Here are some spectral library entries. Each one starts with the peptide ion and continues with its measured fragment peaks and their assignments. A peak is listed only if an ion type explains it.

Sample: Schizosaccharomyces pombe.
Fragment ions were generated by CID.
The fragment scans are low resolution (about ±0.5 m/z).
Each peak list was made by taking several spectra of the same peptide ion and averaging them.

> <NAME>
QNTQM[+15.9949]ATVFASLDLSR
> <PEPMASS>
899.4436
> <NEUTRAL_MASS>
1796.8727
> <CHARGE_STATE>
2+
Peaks
375.30: 318 "y3"
490.40: 289 "y4"
602.40: 360 "b5-17"
603.60: 178 "b5-17+i"
690.30: 817 "b6 or y6"
761.30: 778 "y7"
762.40: 194 "y7+i"
774.30: 151 "b7-17"
873.40: 999 "b8-17"
908.50: 423 "y8"
1007.50: 467 "y9"
1008.60: 202 "y9+i"
1019.60: 87 "b9-18"
1020.50: 317 "b9-17"
1108.50: 707 "b10 or y10"
1179.70: 353 "y11"
1326.70: 312 "y12"
1555.90: 240 "y14"
Confidence: 99%

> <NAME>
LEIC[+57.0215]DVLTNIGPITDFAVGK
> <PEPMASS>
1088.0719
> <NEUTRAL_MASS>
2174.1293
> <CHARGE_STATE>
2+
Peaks
667.00: 26 "y13^2"
712.20: 26 "b6-18"
730.40: 49 "b6"
737.30: 60 "y7"
843.50: 78 "b7"
929.60: 38 "y9-18"
944.50: 49 "b8"
947.50: 288 "y9"
948.60: 87 "y9+i"
1004.50: 999 "y10"
1005.50: 282 "y10+i"
1040.50: 88 "b9-18"
1041.40: 97 "b9-17"
1042.40: 39 "b9-17+i"
1058.50: 70 "b9"
1059.30: 41 "b9+i"
1117.60: 131 "y11"
1118.70: 40 "y11+i"
1153.60: 115 "b10-18"
1154.50: 122 "b10-17"
1155.70: 40 "b10-17+i"
1171.50: 413 "b10"
1172.60: 158 "b10+i"
1210.60: 38 "b11-18"
1211.60: 114 "b11-17"
1212.50: 31 "b11-17+i"
1228.50: 105 "b11"
1229.50: 45 "b11+i"
1231.60: 170 "y12"
1232.60: 68 "y12+i"
1332.60: 167 "y13"
1333.60: 48 "y13+i"
1438.70: 42 "b13"
1445.70: 112 "y14"
1446.80: 53 "y14+i"
1544.90: 43 "y15"
1972.00: 158 "b18"
1973.00: 80 "b18+i"
Confidence: 99%

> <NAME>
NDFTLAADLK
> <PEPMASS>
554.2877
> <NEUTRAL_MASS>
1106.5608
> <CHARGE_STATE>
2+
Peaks
230.00: 157 "b2"
260.30: 85 "y2"
375.20: 129 "y3"
377.20: 261 "b3"
446.30: 159 "y4"
460.20: 59 "b4-18"
478.30: 155 "b4"
500.30: 66 "y5-17"
517.40: 341 "y5"
518.30: 120 "y5+i"
545.20: 999 "precursor-18^2"
591.30: 60 "b5"
630.30: 359 "y6"
631.40: 59 "y6+i"
662.30: 66 "b6"
731.30: 508 "y7"
830.40: 60 "b8-18"
848.40: 77 "b8"
878.40: 609 "y8"
879.40: 60 "y8+i"
Confidence: 99%

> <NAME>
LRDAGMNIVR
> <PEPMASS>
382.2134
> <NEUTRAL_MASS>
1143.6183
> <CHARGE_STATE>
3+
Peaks
175.20: 151 "y1"
251.30: 187 "y4^2"
253.20: 70 "b2-17"
257.20: 175 "b5^2 or y2-17"
274.20: 915 "y2"
322.70: 263 "b6^2"
385.30: 71 "b3"
387.30: 370 "y3"
436.30: 448 "b8^2"
456.30: 86 "b4"
501.30: 999 "y4"
502.40: 82 "y4+i"
513.30: 338 "b5"
516.30: 71 "y9^2"
615.40: 101 "y5-17"
644.40: 372 "b6"
645.40: 66 "b6+i"
758.40: 219 "b7"
Confidence: 99%